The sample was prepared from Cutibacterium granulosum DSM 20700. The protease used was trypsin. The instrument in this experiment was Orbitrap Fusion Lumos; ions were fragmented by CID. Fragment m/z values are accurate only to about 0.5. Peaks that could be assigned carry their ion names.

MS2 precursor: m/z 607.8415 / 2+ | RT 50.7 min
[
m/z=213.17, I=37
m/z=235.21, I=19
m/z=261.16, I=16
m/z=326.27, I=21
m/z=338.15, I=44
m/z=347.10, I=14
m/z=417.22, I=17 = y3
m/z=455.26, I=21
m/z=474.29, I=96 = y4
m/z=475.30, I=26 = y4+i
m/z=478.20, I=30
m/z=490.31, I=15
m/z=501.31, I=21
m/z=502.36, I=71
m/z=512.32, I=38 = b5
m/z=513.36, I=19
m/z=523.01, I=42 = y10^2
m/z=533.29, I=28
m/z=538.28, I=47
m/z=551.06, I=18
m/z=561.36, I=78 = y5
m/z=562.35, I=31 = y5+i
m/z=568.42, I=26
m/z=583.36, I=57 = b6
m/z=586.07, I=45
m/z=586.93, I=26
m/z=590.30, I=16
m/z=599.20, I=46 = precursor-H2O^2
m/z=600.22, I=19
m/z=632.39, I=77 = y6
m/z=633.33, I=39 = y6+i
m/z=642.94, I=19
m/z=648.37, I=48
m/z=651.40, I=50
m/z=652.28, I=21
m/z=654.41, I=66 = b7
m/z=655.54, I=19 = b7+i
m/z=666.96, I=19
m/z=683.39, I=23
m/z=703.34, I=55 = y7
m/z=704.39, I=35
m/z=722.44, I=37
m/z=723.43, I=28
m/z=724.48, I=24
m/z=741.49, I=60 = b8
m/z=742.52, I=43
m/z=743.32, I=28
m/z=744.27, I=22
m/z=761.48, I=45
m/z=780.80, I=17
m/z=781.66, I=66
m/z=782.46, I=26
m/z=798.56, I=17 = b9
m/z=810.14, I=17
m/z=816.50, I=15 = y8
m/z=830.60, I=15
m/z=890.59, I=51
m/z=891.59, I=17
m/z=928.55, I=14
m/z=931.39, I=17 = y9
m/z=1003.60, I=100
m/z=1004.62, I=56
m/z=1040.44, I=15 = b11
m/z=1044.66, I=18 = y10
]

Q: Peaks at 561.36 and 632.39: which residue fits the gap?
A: Subtraction gives 71.03, which matches the residue mass of alanine (A) (71.04).

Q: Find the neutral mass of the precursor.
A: 1213.668 Da, i.e. (m/z − 1.00728) × 2.

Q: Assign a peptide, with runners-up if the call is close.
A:
1. AVLDLAASGELR 99%

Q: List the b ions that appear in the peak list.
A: b5, b6, b7, b8, b9 and b11.

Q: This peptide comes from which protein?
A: Aminopeptidase (H641_04824, U1EYZ6), residues 205 to 216; number of other genes with the same peptide: 1.